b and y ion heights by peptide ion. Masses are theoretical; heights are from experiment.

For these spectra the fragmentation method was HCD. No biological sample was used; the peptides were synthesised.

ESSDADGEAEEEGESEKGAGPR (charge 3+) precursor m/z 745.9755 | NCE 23
217.082 70 b2
304.114 10 b3
357.698 10 y7²⁺
401.214 30 y8²⁺
419.141 30 b4
457.252 20 y5
490.178 40 b5
494.246 60 y10²⁺
558.768 50 y11²⁺
585.347 20 y6
605.205 30 b6
623.289 120 y12²⁺
687.810 190 y13²⁺
723.329 579 y14²⁺
787.850 160 y15²⁺
791.269 20 b8
801.421 20 y8
816.361 879 y16²⁺
873.874 999 y17²⁺
909.393 390 y18²⁺
966.906 170 y19²⁺
987.485 20 y10
1010.422 330 y20²⁺
1053.938 40 y21²⁺

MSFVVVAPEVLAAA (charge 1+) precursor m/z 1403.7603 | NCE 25
366.148 10 b3
465.217 70 b4
564.285 160 b5
663.353 310 b6
670.377 999 y7
734.391 939 b7
741.414 440 y8
831.443 30 b8
840.483 100 y9
939.551 50 y10
960.486 110 b9
1059.554 390 b10
1172.638 430 b11
1243.676 529 b12
1314.713 549 b13

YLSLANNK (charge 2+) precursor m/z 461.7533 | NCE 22
147.113 90 y1
277.155 340 b2
364.187 60 b3
375.199 30 y3
380.222 10 y7²⁺
446.236 120 y4
559.320 80 y5
646.352 999 y6
759.436 80 y7

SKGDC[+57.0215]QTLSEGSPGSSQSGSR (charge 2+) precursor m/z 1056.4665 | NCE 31
175.119 71 y1
216.134 128 b2
388.183 228 b4
406.204 100 y4
676.272 128 b6
708.327 86 y7
765.349 114 y8
777.320 114 b7
862.401 999 y9
890.404 285 b8
949.433 257 y10
977.436 114 b9
1006.455 514 y11
1012.951 71 y20²⁺
1106.478 114 b10
1135.497 300 y12
1163.500 114 b11
1222.529 685 y13
1335.614 328 y14
1436.661 243 y15
1724.750 100 y17

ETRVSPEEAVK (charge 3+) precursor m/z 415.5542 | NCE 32
147.113 999 y1
159.113 26 y3²⁺
246.181 512 y2
317.218 563 y3
335.680 51 b6²⁺
336.682 819 y6²⁺
387.199 256 b3
400.201 26 b7²⁺
446.261 845 y4
486.267 154 b4
507.783 51 y9²⁺
558.306 282 y10²⁺
573.299 563 b5
575.304 692 y5
670.352 26 b6
672.356 743 y6
759.388 51 y7
799.394 102 b7
928.437 26 b8

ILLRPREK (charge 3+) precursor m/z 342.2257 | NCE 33
147.113 40 y1
227.175 50 b2
343.209 30 y5²⁺
399.751 360 y6²⁺
456.293 999 y7²⁺
529.309 270 y4

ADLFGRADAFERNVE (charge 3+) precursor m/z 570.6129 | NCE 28
148.060 70 y1
187.071 120 b2
247.129 10 y2
300.155 90 b3
397.196 20 y6²⁺
517.273 30 y4
632.307 589 y11²⁺
646.315 90 y5
660.346 20 b6
705.842 999 y12²⁺
731.383 10 b7
732.355 80 b13²⁺
762.384 559 y13²⁺
781.889 60 b14²⁺
793.384 50 y6
819.897 190 y14²⁺
846.410 20 b8
864.421 40 y7
917.448 30 b9

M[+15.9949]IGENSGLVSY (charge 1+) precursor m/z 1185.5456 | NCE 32
261.127 999 b2
269.113 120 y2
318.148 559 b3
447.191 679 b4
561.234 440 b5
648.266 370 b6
705.287 420 b7
818.371 410 b8
917.440 120 b9